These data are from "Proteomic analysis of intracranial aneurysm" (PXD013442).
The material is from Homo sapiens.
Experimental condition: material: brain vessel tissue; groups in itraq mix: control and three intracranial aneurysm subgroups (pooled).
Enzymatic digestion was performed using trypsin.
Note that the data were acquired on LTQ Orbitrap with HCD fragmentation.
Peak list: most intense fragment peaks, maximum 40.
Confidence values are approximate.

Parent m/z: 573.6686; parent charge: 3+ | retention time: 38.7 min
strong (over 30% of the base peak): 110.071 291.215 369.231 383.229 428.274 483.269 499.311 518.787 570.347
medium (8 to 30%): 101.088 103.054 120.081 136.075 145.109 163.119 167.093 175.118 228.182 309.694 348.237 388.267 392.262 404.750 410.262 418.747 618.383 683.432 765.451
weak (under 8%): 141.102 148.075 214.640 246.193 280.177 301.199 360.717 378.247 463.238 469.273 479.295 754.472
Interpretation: (itraq4)-K(itraq4)SNFAEALAAHK(itraq4)
Posterior probability: 0.99
Modifications: an iTRAQ 4-plex tag on the N-terminus, an iTRAQ 4-plex tag on K1 and an iTRAQ 4-plex tag on K12
Formula: C69[13C]9H127N20[15N]3O20
Monoisotopic mass: 1717.9841 Da
Precursor mass error: -0.1 ppm
Matched intensity: 71%
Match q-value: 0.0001
From protein: Protein disulfide-isomerase (P4HB, P07237)
Protein's organism: Homo sapiens
Order taken from the database: K1-N3
Matched peaks: immonium H (110.071) | immonium F (120.081) | whole tag (145.109) | y2(2+) (214.640) | y1 (291.215) | b3(2+) (309.694) | b4(2+) (383.229) | y2-H2O (410.262) | b5(2+) (418.747) | y2 (428.274) | b6(2+) (483.269) | y3 (499.311) | b7(2+) (518.787) | y4 (570.347) | b3 (618.383) | y5 (683.432) | y6 (754.472) | b4 (765.451)